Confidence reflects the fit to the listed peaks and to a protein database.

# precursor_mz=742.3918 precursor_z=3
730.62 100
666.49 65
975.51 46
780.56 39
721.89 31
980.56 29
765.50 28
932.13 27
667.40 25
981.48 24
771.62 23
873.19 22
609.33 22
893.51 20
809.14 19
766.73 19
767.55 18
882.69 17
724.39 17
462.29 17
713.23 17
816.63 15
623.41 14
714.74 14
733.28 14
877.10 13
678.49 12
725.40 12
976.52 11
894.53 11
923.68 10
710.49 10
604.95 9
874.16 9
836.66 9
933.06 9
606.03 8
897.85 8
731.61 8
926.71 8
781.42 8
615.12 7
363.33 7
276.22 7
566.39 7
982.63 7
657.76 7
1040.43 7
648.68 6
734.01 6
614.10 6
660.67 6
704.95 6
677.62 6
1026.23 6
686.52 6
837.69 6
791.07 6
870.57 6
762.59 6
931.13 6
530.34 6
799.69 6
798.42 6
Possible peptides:
* KNSTPLAASFN(deam)LSGAVGFVSTR [75%]
* KN(deam)STPLAASFNLSGAVGFVSTR [10%]
The doubt is over which residue is modified.
Ion assignments (best match):
276.22,y2
363.33,y3
462.29,y4
604.95,y12(2+)
609.33,y5
623.41,b6-18 or b12(2+)
666.49,y6
667.40,y6 M+1
678.49,y13(2+)
686.52,b14-18(2+)
721.89,y14(2+)
730.62,b15(2+)
765.50,y7
771.62,b16-18(2+)
780.56,b16(2+)
809.14,b17(2+)
870.57,b9
882.69,b18(2+)
893.51,y9
894.53,y9 M+1
932.13,b19(2+)
975.51,b20(2+)
980.56,y10
1026.23,b21(2+)

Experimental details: Species in the dataset: Bathymodiolus thermophilus and Bathymodiolus azoricus. The sample: material: gill tissue. The protease used was trypsin. Fragment m/z values are accurate only to about 0.5.